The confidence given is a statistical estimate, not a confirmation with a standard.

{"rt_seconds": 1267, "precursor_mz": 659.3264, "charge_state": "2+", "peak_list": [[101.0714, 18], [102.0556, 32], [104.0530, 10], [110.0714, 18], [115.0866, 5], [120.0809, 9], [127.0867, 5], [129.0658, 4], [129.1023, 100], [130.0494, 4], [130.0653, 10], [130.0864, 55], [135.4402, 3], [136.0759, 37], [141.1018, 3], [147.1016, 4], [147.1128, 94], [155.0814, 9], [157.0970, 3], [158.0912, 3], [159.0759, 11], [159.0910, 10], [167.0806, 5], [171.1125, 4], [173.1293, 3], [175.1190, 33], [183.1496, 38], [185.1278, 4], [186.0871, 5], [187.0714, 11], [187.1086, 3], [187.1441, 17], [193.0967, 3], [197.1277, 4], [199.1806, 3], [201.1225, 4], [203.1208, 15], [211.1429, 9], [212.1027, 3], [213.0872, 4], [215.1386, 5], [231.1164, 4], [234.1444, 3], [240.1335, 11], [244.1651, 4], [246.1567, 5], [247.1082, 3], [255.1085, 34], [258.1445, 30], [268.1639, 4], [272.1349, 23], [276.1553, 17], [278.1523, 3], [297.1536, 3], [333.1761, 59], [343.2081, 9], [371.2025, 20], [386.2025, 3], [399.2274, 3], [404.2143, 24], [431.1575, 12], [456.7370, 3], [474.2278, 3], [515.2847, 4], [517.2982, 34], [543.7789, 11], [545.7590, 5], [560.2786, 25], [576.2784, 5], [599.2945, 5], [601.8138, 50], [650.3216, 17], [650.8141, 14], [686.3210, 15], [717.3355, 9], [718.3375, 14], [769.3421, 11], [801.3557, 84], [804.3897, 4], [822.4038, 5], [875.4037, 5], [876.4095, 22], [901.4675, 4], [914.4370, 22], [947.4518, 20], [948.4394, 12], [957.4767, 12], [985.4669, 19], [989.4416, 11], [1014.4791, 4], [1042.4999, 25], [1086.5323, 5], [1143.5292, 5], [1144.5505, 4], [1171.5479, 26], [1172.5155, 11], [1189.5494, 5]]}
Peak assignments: int(AG-CO) = 101.0714; immonium E = 102.0556; immonium M = 104.0530; int(AG) = 129.0658; y1-H2O = 129.1023; y1-NH3 = 130.0864; y1 = 147.1128; int(GE-CO) = 159.0759; int(LA) = 185.1278; int(GE) = 187.0714; int(VP) = 197.1277; b2-NH3 = 255.1085; y2-H2O = 258.1445; b2 = 272.1349; y2 = 276.1553; y3 = 333.1761; a3 = 343.2081; b3 = 371.2025; y4-H2O = 386.2025; y4 = 404.2143; int(PMSD) = 431.1575; y9^2+ = 474.2278; y5 = 517.2982; b5 = 599.2945; y11^2+ = 601.8138; parent-H2O^2+ = 650.3216; parent-NH3^2+ = 650.8141; b6 = 686.3210; b7 = 801.3557; b8 = 914.4370; y9 = 947.4518; a9 = 957.4767; b9 = 985.4669; b10 = 1042.4999; b11 = 1171.5479
First choice: DRVPMSDLAGEK
Posterior probability: 0.99
Formula: C54H92N16O20S
Intensity explained: 65%
Bond coverage: 10 of 11
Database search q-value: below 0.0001
Precursor neutral mass: 1316.638 Da
Residues the ladder does not order: P4-M5

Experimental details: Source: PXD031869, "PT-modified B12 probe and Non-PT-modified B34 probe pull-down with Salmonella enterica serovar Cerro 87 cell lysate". The biological material was derived from Salmonella enterica subsp. enterica serovar Cerro. Pull-down of proteins from Salmonella enterica serovar Cerro 87 lysate using biotinylated DNA probes with or without phosphorothioate (PT) modification. The design compares proteins bound to the PT-modified probe (B12) with those bound to the non-PT probe (B34), which has the same sequence. Experimental condition: strain: Cerro 87; material: cell lysate pull-down; medium: LB; treatment: PT-modified DNA probe B12 pull-down. The digest was prepared with trypsin. The spectra were recorded on Q Exactive.